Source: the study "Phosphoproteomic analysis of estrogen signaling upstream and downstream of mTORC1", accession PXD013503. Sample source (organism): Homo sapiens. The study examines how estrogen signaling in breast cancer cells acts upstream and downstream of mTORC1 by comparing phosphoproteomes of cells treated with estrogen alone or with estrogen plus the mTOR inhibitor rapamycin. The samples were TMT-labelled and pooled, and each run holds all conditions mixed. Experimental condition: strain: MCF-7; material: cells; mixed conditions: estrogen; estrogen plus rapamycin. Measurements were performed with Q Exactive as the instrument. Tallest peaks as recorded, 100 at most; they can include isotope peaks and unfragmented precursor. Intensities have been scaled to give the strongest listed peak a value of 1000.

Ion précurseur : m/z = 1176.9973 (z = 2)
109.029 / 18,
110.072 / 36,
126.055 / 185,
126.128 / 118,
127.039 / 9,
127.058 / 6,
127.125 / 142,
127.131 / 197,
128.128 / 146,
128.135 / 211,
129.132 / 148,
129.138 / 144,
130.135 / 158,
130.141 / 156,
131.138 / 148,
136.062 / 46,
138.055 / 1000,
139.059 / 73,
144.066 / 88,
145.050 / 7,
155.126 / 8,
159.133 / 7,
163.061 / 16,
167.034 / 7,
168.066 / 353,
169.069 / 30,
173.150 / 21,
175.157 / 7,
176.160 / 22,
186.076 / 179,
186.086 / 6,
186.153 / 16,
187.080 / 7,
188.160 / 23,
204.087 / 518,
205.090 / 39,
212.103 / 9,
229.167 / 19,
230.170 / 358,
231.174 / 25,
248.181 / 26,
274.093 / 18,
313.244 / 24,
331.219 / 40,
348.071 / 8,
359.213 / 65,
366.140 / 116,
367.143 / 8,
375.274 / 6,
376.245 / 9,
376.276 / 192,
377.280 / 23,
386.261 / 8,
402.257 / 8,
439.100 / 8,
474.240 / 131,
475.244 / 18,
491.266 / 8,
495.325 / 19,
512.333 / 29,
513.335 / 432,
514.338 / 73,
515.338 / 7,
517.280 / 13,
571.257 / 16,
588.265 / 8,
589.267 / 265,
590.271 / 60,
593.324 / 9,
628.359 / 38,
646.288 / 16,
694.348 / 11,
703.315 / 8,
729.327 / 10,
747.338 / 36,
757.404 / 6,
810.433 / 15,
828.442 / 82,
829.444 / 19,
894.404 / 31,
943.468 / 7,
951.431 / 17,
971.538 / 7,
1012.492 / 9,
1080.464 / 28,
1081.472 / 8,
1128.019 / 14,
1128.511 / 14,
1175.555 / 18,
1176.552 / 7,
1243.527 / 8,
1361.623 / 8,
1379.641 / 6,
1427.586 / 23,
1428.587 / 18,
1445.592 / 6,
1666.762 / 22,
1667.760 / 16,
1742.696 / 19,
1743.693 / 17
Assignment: [TMT6plex]-EDDGTFGEYS[Phospho]DAEDHK[TMT6plex] (confidence 99%)
PTMs: a TMT 6/10/11-plex tag on the N-terminus, phosphorylation on S10 and a TMT 6/10/11-plex tag on K16 | Chemical formula: C91[13C]8H144N21[15N]2O41P | Calculated monoisotopic mass: 2351.9837 Da | Mass error: -1.5 ppm | Matched intensity: 55% | Protein: Neuronal cell adhesion molecule (NRCAM, Q92823) | Protein's organism: Homo sapiens | Order not fixed by the main ion series: none
Assignments: 376.28 -> y1, 513.34 -> y2, 628.36 -> y3, 757.40 -> y4, 828.44 -> y5, 943.47 -> y6, 359.21 -> b1, 474.24 -> b2, 589.27 -> b3, 646.29 -> b4, 747.34 -> b5, 894.40 -> b6, 951.43 -> b7, 1080.46 -> b8, 1243.53 -> b9, 495.33 -> y2-H2O, 810.43 -> y5-H2O, 1012.49 -> y7-H3PO4, 1361.62 -> y10-H3PO4, 1666.76 -> y13-H3PO4, 571.26 -> b3-H2O, 729.33 -> b5-H2O, 1427.59 -> b11-H3PO4, 1742.70 -> b14-H3PO4, 331.22 -> a1, 1128.02 -> p-H3PO4++, 110.07 -> Imm-H, 230.17 -> cleaved tag, 126.13 -> reporter, 127.13 -> reporter, 127.13 -> reporter, 128.13 -> reporter, 128.14 -> reporter, 129.13 -> reporter, 129.14 -> reporter, 130.14 -> reporter, 130.14 -> reporter, 131.14 -> reporter, 231.17 -> cleaved tag M+1, 377.28 -> y1 M+1, 475.24 -> b2 M+1, 514.34 -> y2 M+1, 515.34 -> y2 M+2, 590.27 -> b3 M+1, 829.44 -> y5 M+1, 1081.47 -> b8 M+1, 1128.51 -> p-H3PO4++ M+1, 1428.59 -> b11-H3PO4 M+1, 1667.76 -> y13-H3PO4 M+1, 1743.69 -> b14-H3PO4 M+1